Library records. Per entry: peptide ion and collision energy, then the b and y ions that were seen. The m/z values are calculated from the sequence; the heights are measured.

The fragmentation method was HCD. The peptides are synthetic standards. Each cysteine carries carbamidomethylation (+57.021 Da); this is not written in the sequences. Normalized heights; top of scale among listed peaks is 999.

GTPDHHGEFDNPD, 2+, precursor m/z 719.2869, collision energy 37
159.076, 44 = b2; 231.098, 999 = y2; 345.140, 42 = y3
645.274, 46 = b6; 831.338, 57 = b8; 1093.433, 39 = b10
1207.476, 71 = b11

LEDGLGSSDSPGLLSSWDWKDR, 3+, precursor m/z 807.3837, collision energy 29
175.119, 158 = y1; 243.134, 398 = b2; 290.146, 74 = y2
302.664, 23 = y4++; 358.161, 177 = b3; 415.182, 228 = b4
418.241, 62 = y3; 453.217, 36 = y6++; 496.733, 23 = y7++
528.266, 93 = b5; 540.249, 99 = y8++; 585.288, 22 = b6
596.791, 51 = y9++; 604.320, 227 = y4; 653.333, 34 = y10++
672.320, 48 = b7; 719.347, 119 = y5; 730.370, 437 = y12++
773.886, 282 = y13++; 831.400, 132 = y14++; 874.916, 230 = y15++
905.426, 92 = y6; 918.432, 236 = y16++; 946.942, 999 = y17++
961.411, 21 = b10; 992.458, 161 = y7; 1003.484, 119 = y18++
1031.995, 171 = y19++; 1079.490, 377 = y8; 1089.509, 343 = y20++
1115.485, 39 = b12; 1154.030, 49 = y21++; 1192.575, 215 = y9
1228.569, 26 = b13; 1362.680, 69 = y11; 1459.733, 182 = y12
1546.765, 31 = y13

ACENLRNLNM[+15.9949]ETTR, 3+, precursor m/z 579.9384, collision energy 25
175.119, 27 = y1; 232.075, 283 = b2; 327.150, 28 = y5++
361.118, 32 = b3; 372.677, 22 = b6++; 377.214, 52 = y3
384.171, 27 = y6++; 429.698, 20 = b7++; 440.713, 32 = y7++
486.240, 43 = b8++; 506.257, 68 = y4; 543.261, 27 = b9++
575.785, 130 = y9++; 588.245, 18 = b5; 616.779, 26 = b10++
632.327, 79 = y10++; 653.292, 76 = y5; 689.349, 259 = y11++
744.346, 14 = b6; 753.870, 999 = y12++; 767.335, 103 = y6
833.885, 93 = y13++; 858.389, 39 = b7; 971.473, 39 = b8
994.462, 19 = y8

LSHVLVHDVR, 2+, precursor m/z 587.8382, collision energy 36
175.119, 633 = y1; 274.187, 999 = y2; 338.182, 391 = b3
437.251, 198 = b4; 487.780, 89 = y8++; 526.273, 175 = y4
625.342, 173 = y5; 738.426, 711 = y6; 837.494, 466 = y7

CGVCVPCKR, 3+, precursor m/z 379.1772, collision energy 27
175.119, 188 = y1; 218.059, 54 = b2; 280.652, 240 = y4++
303.214, 48 = y2; 317.128, 220 = b3; 330.187, 44 = y5++
410.202, 291 = y6++; 459.736, 110 = y7++; 463.245, 157 = y3
477.158, 83 = b4; 488.247, 249 = y8++; 560.297, 999 = y4
659.366, 109 = y5; 819.396, 100 = y6

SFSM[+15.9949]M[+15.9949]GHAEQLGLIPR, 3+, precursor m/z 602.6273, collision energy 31
175.119, 72 = y1; 235.108, 333 = b2; 272.172, 401 = y2
322.140, 46 = b3; 385.256, 203 = y3; 498.340, 159 = y4
555.361, 999 = y5; 567.325, 86 = y10++; 569.718, 34 = b10++
595.836, 71 = y11++; 668.445, 350 = y6; 669.353, 192 = y12++
742.871, 103 = y13++; 786.387, 831 = y14++; 796.504, 196 = y7
810.291, 18 = b7; 881.328, 19 = b8; 925.547, 157 = y8
996.584, 206 = y9; 1010.371, 63 = b9; 1133.643, 58 = y10
1138.429, 47 = b10; 1190.664, 54 = y11; 1308.535, 14 = b12

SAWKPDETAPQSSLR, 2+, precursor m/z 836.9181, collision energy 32
159.076, 15 = b2; 175.119, 23 = y1; 345.156, 64 = b3
375.235, 5 = y3; 462.267, 10 = y4; 473.251, 13 = b4
570.303, 10 = b5; 600.796, 20 = y11++; 664.844, 119 = y12++
685.330, 6 = b6; 687.378, 72 = y6; 757.884, 13 = y13++
758.416, 44 = y7; 859.463, 56 = y8; 986.458, 10 = b9
988.506, 105 = y9; 1103.533, 43 = y10; 1200.585, 999 = y11
1328.680, 36 = y12

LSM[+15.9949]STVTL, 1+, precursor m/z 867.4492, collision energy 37
201.123, 999 = b2; 233.150, 472 = y2; 348.159, 620 = b3
435.191, 542 = b4; 536.238, 508 = b5; 635.307, 267 = b6
667.333, 188 = y6; 736.355, 179 = b7

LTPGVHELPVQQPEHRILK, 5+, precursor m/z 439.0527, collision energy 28
147.113, 146 = y1; 187.144, 643 = y3++; 215.139, 586 = b2
260.197, 91 = y2; 298.184, 33 = y7+++; 303.174, 337 = b6++
333.724, 149 = y5++; 424.237, 194 = b8++; 446.772, 822 = y7++
448.930, 317 = y11+++; 472.764, 80 = b9++; 510.801, 25 = y8++
529.382, 40 = y4; 574.830, 210 = y9++; 575.325, 234 = y14+++
605.341, 79 = b6; 624.365, 183 = y10++; 659.706, 75 = y17+++
666.441, 257 = y5; 672.891, 999 = y11++; 729.433, 26 = y12++
734.383, 39 = b7; 795.484, 100 = y6; 847.467, 91 = b8
892.536, 403 = y7; 1020.595, 69 = y8

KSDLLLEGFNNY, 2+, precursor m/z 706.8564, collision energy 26
182.081, 218 = y1; 216.134, 36 = b2; 296.124, 390 = y2
331.161, 91 = b3; 400.232, 14 = b7++; 410.167, 203 = y3
428.742, 31 = b8++; 444.245, 256 = b4; 557.235, 38 = y4
557.329, 828 = b5; 559.298, 79 = b10++; 614.257, 174 = y5
616.320, 344 = b11++; 670.413, 984 = b6; 743.299, 248 = y6
799.456, 999 = b7; 856.384, 127 = y7; 856.477, 249 = b8
969.468, 65 = y8; 1003.546, 596 = b9; 1082.552, 28 = y9
1117.589, 588 = b10; 1231.632, 220 = b11

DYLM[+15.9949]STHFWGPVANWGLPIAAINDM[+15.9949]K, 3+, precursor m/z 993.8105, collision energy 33
147.113, 40 = y1; 279.098, 200 = b2; 294.148, 204 = y2
354.173, 20 = y6++; 392.182, 125 = b3; 409.175, 84 = y3
494.760, 237 = y9++; 523.218, 332 = y4; 539.217, 71 = b4
551.302, 68 = y10++; 627.766, 33 = b10++; 636.302, 152 = y5
676.292, 152 = b11++; 707.339, 208 = y6; 725.827, 39 = b12++
761.345, 67 = b13++; 778.376, 470 = y7; 818.367, 48 = b14++
864.356, 110 = b7; 891.460, 117 = y8; 911.406, 37 = b15++
939.917, 33 = b16++; 988.513, 999 = y9; 1011.424, 159 = b8
1101.597, 34 = y10; 1158.619, 201 = y11; 1172.565, 31 = b21++
1197.503, 178 = b9; 1254.525, 226 = b10; 1450.646, 66 = b12
1521.683, 60 = b13; 1635.726, 69 = b14

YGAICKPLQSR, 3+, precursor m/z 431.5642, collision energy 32
175.119, 86 = y1; 221.092, 200 = b2; 262.151, 33 = y2
292.129, 67 = b3; 300.677, 38 = y5++; 364.724, 54 = y6++
390.210, 59 = y3; 405.213, 8 = b4; 444.740, 161 = y7++
501.282, 83 = y8++; 503.294, 56 = y4; 536.800, 48 = y9++
565.311, 216 = y10++; 600.346, 999 = y5; 728.441, 190 = y6
888.472, 223 = y7; 1001.556, 18 = y8

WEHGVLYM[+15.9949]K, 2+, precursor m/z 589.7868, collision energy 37
147.113, 630 = y1; 294.148, 999 = y2; 316.129, 106 = b2
432.226, 442 = y7++; 453.188, 368 = b3; 457.212, 306 = y3
496.747, 17 = y8++; 510.210, 231 = b4; 570.296, 820 = y4
609.278, 423 = b5; 669.364, 43 = y5; 722.362, 418 = b6
726.385, 318 = y6; 863.444, 152 = y7; 885.425, 186 = b7

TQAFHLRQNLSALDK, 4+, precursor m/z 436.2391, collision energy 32
147.113, 742 = y1; 230.114, 298 = b2; 262.140, 999 = y2
301.151, 119 = b3; 375.224, 370 = y3; 386.559, 45 = y10+++
432.246, 609 = y11+++; 446.261, 404 = y4; 481.269, 50 = y12+++
491.764, 60 = b8++; 504.948, 212 = y13+++; 522.793, 202 = y9++
533.293, 717 = y5; 548.786, 578 = b9++; 579.336, 646 = y10++
605.328, 40 = b10++; 646.377, 37 = y6; 647.865, 456 = y11++
648.844, 146 = b11++; 721.399, 203 = y12++